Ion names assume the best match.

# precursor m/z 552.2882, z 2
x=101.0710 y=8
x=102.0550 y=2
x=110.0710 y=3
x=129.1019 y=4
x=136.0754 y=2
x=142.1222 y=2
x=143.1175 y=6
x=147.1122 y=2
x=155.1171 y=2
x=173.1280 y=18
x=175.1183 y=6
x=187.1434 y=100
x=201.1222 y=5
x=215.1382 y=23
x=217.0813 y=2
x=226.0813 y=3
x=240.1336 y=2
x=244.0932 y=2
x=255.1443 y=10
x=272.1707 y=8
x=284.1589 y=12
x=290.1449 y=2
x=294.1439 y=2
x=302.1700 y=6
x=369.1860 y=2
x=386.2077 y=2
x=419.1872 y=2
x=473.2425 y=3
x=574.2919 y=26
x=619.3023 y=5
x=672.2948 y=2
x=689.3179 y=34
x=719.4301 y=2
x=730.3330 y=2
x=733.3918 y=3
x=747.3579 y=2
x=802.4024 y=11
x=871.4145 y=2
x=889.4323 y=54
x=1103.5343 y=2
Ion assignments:
147.1122,y1 +K
689.3179,y5
802.4024,y6 +L
889.4323,y7 +S
215.1382,b2 +LT
302.1700,b3 +S
129.1019,y1-H2O
672.2948,y5-NH3
871.4145,y7-H2O
284.1589,b3-H2O
187.1434,a2
173.1280,SL-CO internal
201.1222,SL internal
136.0754,Imm-Y
Leading candidate: LTSLELVYK plus a calcium ion in place of two protons (+37.947 Da), site not determined (strong)

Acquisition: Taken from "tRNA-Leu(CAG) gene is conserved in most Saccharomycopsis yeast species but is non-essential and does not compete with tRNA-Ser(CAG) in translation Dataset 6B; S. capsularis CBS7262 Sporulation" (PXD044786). organism=Saccharomycopsis capsularis. Experimental condition: strain: CBS7262; material: cells; treatment: sporulation conditions; medium: YM agar; time: 24 days at 25°C. The proteins underwent trypsin digestion. The instrument in this experiment was Q Exactive. Processing: isotope clusters collapsed and converted to charge 1; other peaks left as measured.